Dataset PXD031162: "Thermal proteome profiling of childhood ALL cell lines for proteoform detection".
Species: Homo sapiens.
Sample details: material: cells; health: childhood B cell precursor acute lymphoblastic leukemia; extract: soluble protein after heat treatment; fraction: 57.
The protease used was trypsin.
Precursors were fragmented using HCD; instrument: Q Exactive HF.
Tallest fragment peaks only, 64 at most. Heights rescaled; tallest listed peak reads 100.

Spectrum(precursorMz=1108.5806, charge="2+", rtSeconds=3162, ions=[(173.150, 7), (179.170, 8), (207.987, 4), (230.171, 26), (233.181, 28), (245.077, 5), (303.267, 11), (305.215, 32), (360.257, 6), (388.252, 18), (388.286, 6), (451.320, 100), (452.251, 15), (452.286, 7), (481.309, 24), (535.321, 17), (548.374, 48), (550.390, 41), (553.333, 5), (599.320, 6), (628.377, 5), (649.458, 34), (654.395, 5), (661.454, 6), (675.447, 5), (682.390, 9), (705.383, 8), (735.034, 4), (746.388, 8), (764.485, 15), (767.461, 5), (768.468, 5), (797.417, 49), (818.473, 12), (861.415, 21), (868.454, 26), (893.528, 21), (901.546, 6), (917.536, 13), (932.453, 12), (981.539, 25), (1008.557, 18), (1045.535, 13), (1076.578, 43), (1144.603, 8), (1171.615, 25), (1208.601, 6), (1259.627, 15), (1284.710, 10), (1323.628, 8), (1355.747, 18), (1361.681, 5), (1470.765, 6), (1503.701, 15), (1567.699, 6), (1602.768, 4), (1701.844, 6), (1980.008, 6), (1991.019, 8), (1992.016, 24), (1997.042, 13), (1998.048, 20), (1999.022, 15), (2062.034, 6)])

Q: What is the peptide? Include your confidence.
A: [TMTpro]-M[Oxidation]FFDALYDEDVVK[TMTpro] - 99%

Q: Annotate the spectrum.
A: {"451.32": "y1", "550.39": "y2", "649.46": "y3", "764.49": "y4", "893.53": "y5", "1008.56": "y6", "1171.62": "y7", "1284.71": "y8", "1355.75": "y9", "1470.77": "y10", "452.25": "b1", "599.32": "b2", "746.39": "b3", "861.42": "b4", "932.45": "b5", "1045.54": "b6", "1208.60": "b7", "1323.63": "b8", "1567.70": "b10", "535.32": "b2-CH4SO", "682.39": "b3-CH4SO", "797.42": "b4-CH4SO", "868.45": "b5-CH4SO", "981.54": "b6-CH4SO", "1144.60": "b7-CH4SO", "1259.63": "b8-CH4SO", "1503.70": "b10-CH4SO", "1602.77": "b11-CH4SO", "1701.84": "b12-CH4SO", "1076.58": "precursor-CH4SO++", "305.22": "intact tag"}

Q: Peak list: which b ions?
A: b1, b2, b3, b4, b5, b6, b7, b8 and b10.

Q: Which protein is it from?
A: Eukaryotic translation initiation factor 4 gamma 1 (EIF4G1, Q04637), residues 1544 to 1556.

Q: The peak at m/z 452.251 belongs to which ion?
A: Ion b1 is the peak at m/z 452.251: the first residue (M), charge 1+.

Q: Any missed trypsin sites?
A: There are none.